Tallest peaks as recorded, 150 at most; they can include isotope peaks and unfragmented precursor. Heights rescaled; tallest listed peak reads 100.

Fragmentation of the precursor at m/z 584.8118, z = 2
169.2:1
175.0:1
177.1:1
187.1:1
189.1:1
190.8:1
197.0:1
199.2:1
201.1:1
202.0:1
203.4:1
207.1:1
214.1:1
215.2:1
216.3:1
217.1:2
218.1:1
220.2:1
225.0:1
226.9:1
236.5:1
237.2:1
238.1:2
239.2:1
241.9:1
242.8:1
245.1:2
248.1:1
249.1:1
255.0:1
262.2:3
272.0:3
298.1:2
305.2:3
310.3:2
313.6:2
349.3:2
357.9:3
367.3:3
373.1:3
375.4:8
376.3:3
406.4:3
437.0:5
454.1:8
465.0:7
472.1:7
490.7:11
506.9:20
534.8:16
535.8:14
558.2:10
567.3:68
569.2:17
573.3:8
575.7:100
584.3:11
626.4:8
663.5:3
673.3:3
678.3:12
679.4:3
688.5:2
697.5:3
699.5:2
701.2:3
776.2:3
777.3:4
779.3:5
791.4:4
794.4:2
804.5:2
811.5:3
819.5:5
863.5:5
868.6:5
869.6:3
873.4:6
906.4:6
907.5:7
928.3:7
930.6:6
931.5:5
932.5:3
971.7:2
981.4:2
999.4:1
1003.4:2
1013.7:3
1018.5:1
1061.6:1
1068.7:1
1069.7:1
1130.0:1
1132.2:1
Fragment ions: 375.4 = y3 | 376.3 = y3 13C | 406.4 = y8 2+ | 506.9 = y11 2+ | 569.2 = y5 | 575.7 = precursor-H2O 2+ | 626.4 = y6 | 697.5 = b9 | 777.3 = b10-NH3 | 794.4 = b10 | 811.5 = y8 | 863.5 = a11 | 868.6 = y9 | 869.6 = y9 13C | 873.4 = b11-H2O
Shortlist:
1) GVGSGGQGPPPPR(+6.02) (99%)
Modifications: a heavy SILAC label on R13
Molecular formula: C43[13C]6H79N17O16
Protein: Protein PRRC2A (PRRC2A, P48634)
Protein positions: 905-917
Protein's organism: Homo sapiens
Observed mass: 1167.609 Da

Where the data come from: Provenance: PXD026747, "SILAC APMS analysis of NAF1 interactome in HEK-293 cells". Sample organism: Homo sapiens. Sample conditions: strain: Flp-In T-REx 293; material: cells; time: 3 h induction. Digestion: trypsin. The mass spectrometer was LTQ Orbitrap Elite. The fragment scans are low resolution (about ±0.5 m/z).